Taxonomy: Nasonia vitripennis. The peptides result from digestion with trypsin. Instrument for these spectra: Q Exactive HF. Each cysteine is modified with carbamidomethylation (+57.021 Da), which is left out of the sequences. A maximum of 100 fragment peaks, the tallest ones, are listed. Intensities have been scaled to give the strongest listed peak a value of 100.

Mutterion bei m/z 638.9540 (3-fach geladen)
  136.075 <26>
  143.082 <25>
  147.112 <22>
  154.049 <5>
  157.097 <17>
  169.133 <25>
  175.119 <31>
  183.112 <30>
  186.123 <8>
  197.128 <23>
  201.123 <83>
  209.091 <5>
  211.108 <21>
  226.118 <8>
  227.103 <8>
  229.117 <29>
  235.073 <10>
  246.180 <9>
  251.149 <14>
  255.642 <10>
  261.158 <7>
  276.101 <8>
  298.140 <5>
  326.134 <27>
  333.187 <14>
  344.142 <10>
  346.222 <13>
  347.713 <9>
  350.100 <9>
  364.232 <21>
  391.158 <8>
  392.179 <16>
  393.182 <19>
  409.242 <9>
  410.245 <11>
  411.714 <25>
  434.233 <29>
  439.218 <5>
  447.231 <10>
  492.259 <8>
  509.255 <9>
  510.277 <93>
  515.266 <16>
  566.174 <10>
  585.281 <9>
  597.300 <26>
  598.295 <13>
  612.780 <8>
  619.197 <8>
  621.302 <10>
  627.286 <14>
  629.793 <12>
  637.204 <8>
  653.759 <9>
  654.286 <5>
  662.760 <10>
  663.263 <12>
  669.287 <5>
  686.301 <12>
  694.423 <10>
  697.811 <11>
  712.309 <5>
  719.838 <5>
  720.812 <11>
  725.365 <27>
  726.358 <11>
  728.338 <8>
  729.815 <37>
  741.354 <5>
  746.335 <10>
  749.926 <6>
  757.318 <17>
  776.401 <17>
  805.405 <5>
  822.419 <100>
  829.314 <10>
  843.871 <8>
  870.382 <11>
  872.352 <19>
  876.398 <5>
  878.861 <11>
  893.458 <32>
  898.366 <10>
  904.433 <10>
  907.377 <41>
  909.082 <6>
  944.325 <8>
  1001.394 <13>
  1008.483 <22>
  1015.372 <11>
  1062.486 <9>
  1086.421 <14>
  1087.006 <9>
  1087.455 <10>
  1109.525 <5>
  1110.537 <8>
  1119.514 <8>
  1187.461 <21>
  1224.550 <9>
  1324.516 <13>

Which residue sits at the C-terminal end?
R = arginine.

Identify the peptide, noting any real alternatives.
EVDLSM(+15.99)DTDAPSQPTHR
Confidence in the match: almost certain

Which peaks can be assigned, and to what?
y7 at 822.419, y4 at 510.277, a2 at 201.123, b8 at 907.377, y13^2 at 729.815, y8 at 893.458, y1 at 175.119, b2 at 229.117, y6 at 725.365, b3-H2O at 326.134, y7^2 at 411.714, y9 at 1008.483, b2-H2O at 211.108, y12^2 at 686.301, y13-H2O^2 at 720.812, y13-CH4SO^2 at 697.811, y5-NH3 at 621.302, internal SM(+15.99) at 235.073, y4^2 at 255.642, b3 at 344.142, y8^2 at 447.231, y11 at 1224.550, internal SM(+15.99)D at 350.100, y11^2 at 612.780, y15^2 at 843.871, internal QP at 226.118, y4-H2O at 492.259, y10 at 1109.525, y7-NH3 at 805.405, b4-H2O at 439.218

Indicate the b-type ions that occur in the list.
b2, b3 and b8.

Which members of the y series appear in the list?
y1, y4, y6, y7, y8, y9, y10, y11, y12, y13 and y15.

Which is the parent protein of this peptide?
Dynein heavy chain, cytoplasmic (A0A7M7QMQ3), residues 936 to 952 (not unique: other genes encoding it, 4).